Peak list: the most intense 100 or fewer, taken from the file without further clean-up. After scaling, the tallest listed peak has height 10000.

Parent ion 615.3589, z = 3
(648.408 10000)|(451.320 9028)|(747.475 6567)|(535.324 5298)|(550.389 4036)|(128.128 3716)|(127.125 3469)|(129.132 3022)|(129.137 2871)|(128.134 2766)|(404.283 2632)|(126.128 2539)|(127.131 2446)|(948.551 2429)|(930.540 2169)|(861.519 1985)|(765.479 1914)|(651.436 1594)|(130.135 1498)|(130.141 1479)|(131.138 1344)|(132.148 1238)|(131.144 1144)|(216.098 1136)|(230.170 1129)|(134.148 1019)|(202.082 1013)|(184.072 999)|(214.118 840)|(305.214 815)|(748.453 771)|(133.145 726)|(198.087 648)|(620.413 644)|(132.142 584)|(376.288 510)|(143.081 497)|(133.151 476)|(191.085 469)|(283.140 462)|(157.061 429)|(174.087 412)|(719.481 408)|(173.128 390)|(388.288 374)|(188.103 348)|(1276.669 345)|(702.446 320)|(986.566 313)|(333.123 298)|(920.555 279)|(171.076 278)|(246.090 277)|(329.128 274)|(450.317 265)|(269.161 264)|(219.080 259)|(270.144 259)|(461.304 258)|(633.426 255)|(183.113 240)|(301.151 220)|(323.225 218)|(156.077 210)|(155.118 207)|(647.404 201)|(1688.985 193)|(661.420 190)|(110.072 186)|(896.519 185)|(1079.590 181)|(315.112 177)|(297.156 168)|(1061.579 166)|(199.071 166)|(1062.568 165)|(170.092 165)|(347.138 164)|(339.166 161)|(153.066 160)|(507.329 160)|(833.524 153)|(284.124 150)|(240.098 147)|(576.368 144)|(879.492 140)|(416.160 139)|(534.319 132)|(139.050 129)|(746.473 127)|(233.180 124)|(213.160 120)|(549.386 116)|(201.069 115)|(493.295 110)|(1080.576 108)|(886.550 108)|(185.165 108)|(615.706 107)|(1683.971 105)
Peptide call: [TMTpro]-VMLVNSMNTVK[TMTpro]
Confidence: secure
Modified residues: a TMTpro tag on the N-terminus and a TMTpro tag on K11; Calculated monoisotopic mass: 1843.0557 Da; Cleavages seen: 10 of 10; Source protein: Vinculin (VCL, A0A9F2N7E9); Residues: 189-199; Organism: Python bivittatus
Marked peaks: 451.320 is y1 +K[TMTpro], 550.389 is y2 +V, 651.436 is y3 +T, 765.479 is y4 +N, 896.519 is y5 +M, 404.283 is b1 +[TMTpro]-V, 535.324 is b2 +M, 648.408 is b3 +L, 747.475 is b4 +V, 861.519 is b5 +N, 948.551 is b6 +S, 1079.590 is b7 +M, 633.426 is y3-H2O, 748.453 is y4-NH3, 879.492 is y5-NH3, 1080.576 is y7-NH3, 930.540 is b6-H2O, 1061.579 is b7-H2O, 1062.568 is b7-NH3, 1276.669 is b9-H2O, 376.288 is a1, 507.329 is a2, 620.413 is a3, 719.481 is a4, 833.524 is a5, 920.555 is a6, 174.087 is int. NS-CO, 184.072 is int. NS-H2O, 185.165 is int. LV-CO, 188.103 is int. NT-CO, 191.085 is int. SM-CO, 198.087 is int. NT-H2O, 201.069 is int. SM-H2O, 202.082 is int. NS, 213.160 is int. LV, 214.118 is int. VN, 216.098 is int. NT, 219.080 is int. SM, 246.090 is int. MN, 283.140 is int. VNS-H2O, 301.151 is int. VNS, 315.112 is int. NSM-H2O, 329.128 is int. MNT-H2O, 333.123 is int. NSM, 347.138 is int. MNT, 305.214 is tag ion, 126.128 is tag reporter, 127.125 is tag reporter, 127.131 is tag reporter, 128.128 is tag reporter, 128.134 is tag reporter, 129.132 is tag reporter, 129.137 is tag reporter, 130.135 is tag reporter, 130.141 is tag reporter, 131.138 is tag reporter, 131.144 is tag reporter, 132.142 is tag reporter, 132.148 is tag reporter, 133.145 is tag reporter, 133.151 is tag reporter, 134.148 is tag reporter

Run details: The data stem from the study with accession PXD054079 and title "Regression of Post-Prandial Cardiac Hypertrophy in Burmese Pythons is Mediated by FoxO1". Organism of origin: Python bivittatus. Proteolytic enzyme: trypsin. Instrument used: Q Exactive HF-X. Fragments with a clear isotope pattern were recalculated as singly charged ions.